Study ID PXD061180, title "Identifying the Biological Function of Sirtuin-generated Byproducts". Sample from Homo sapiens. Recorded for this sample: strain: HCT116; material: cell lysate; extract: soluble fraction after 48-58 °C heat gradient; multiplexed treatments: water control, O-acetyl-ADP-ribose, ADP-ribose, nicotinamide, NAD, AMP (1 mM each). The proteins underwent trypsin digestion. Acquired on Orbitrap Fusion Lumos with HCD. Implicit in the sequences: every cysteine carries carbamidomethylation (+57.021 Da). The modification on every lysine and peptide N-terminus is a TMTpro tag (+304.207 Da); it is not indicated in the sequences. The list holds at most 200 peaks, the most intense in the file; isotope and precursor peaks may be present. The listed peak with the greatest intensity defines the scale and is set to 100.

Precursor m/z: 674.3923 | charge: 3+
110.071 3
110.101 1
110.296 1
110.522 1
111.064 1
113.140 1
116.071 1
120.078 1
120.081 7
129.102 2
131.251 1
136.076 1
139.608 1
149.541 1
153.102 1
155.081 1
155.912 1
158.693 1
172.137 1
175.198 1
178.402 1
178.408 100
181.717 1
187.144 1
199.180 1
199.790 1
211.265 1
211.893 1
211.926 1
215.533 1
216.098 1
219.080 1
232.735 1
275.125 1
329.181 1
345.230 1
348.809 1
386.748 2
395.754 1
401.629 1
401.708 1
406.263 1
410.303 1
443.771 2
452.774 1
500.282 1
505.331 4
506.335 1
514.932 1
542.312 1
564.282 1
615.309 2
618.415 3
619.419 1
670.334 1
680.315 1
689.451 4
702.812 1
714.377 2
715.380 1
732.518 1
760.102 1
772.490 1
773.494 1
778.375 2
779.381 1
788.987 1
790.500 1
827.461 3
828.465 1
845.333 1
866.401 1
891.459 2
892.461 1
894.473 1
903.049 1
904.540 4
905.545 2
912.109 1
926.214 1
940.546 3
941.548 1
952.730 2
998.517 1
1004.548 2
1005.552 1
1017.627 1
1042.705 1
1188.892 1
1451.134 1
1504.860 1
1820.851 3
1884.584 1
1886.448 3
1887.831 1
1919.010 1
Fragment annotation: {"564.28": "y4+", "778.38": "y6+ +VD", "891.46": "y7+ +L", "1004.55": "y8+ +L", "406.26": "b1+ +T", "505.33": "b2+ +V", "618.42": "b3+ +I", "689.45": "b4+ +A", "790.50": "b5+ +T", "904.54": "b6+ +N", "1017.63": "b7+ +I", "500.28": "y4-CH4SO+", "615.31": "y5-CH4SO+", "714.38": "y6-CH4SO+", "827.46": "y7-CH4SO+", "940.55": "y8-CH4SO+", "772.49": "b5-H2O+", "506.34": "b2+ M+1", "619.42": "b3+ M+1", "715.38": "y6-CH4SO+ M+1", "773.49": "b5-H2O+ M+1", "779.38": "y6+ M+1", "828.47": "y7-CH4SO+ M+1", "892.46": "y7+ M+1", "905.55": "b6+ M+1", "941.55": "y8-CH4SO+ M+1", "1005.55": "y8+ M+1"}
Candidates, best first:
1. TVIATNILLVDEIM[+15.9949]R (fairly confident)
Mods: oxidation on M14
Theoretical neutral mass: 2020.1563 Da
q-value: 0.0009
Precursor neutral mass: 2020.155 Da
Specificity: one end was not made by the enzyme